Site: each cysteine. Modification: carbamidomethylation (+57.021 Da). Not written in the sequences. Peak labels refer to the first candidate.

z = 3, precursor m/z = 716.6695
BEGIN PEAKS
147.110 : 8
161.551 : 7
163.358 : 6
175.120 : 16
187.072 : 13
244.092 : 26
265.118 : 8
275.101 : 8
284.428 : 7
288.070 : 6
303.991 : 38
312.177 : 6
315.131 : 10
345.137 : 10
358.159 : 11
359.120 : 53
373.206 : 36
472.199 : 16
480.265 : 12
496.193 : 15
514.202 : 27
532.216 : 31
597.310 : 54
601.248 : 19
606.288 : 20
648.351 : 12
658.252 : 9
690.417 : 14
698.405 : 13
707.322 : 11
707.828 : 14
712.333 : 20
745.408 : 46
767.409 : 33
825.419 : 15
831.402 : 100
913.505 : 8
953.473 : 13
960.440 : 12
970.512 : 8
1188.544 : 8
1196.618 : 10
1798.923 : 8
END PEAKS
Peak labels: 175.120 = y1, 345.137 = b4-H2O, 373.206 = y7 2+, 480.265 = y4, 648.351 = y6, 745.408 = y7, 913.505 = y9, 970.512 = y10, 1196.618 = y12
Possible peptides:
1) SSTSSSAGTDAPEGPAPPAPHAR	90%
Calculated mass: 2146.9879 Da
Error: -0.6 ppm
Matched intensity: 19%
Cleavages seen: 7 of 22
Species: Bos taurus
Observed mass: 2146.987 Da
Probably co-isolated: DQDLEPGAPSM(ox)GAK, 2+, precursor 716.33. Ions: 147.110 = y1, 244.092 = b2, 359.120 = b3, 472.199 = b4, 601.248 = b5, 606.288 = y6, 831.402 = y9, 960.440 = y10, 1188.544 = y12

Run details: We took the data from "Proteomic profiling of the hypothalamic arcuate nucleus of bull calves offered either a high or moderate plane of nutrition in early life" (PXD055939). The sample is from Bos taurus. Sample details: material: hypothalamic arcuate nucleus. Digestion of the proteins employed trypsin. Acquired on Q Exactive HF with HCD.